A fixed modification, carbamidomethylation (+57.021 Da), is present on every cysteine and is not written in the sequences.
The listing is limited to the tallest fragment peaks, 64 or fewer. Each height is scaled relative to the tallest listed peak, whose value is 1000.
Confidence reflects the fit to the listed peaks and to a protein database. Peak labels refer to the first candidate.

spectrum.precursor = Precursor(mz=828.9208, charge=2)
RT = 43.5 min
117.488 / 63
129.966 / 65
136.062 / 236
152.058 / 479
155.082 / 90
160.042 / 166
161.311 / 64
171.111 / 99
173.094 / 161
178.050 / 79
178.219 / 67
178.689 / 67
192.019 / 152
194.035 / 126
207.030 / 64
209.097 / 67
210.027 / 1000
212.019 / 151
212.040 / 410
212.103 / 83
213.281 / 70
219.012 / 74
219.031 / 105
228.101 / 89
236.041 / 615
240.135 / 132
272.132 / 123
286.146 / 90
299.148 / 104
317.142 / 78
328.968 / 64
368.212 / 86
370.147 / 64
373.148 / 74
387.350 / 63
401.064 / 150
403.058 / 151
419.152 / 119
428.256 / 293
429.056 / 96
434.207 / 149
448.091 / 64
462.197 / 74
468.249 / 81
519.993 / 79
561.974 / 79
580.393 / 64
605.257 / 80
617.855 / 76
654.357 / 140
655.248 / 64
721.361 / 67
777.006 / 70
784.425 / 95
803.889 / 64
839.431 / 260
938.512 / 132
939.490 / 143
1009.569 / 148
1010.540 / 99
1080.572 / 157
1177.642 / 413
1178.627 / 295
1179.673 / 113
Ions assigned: 1177.64 y12 | 428.26 y4 | 839.43 y8 | 173.09 b2 | 1080.57 y11 | 654.36 y6 | 240.14 int PAA | 938.51 y9 | 155.08 b2-H2O | 212.10 b3-H2O | 317.14 b4 | 462.20 b5-H2O
Suggested sequence: ATGSYPAAVGQPEPVGR
ID confidence: 99%
Also possible: none
Modified residues: none; Calculated mass: 1655.8267 Da; Intensity explained: 22%; From protein: Uncharacterized protein (CHLRE_06g283250v5, A8J253); Position in protein: 39-55; Measured neutral mass: 1655.827 Da

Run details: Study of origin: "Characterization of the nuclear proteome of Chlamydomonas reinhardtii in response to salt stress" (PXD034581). Sample species: Chlamydomonas reinhardtii. Conditions of this sample: strain: CC-503 cw92 mt+; material: cells; extract: nuclear proteins; medium: TAP medium; time: 24 h. Peptides were produced with trypsin as the protease. Source instrument: maXis.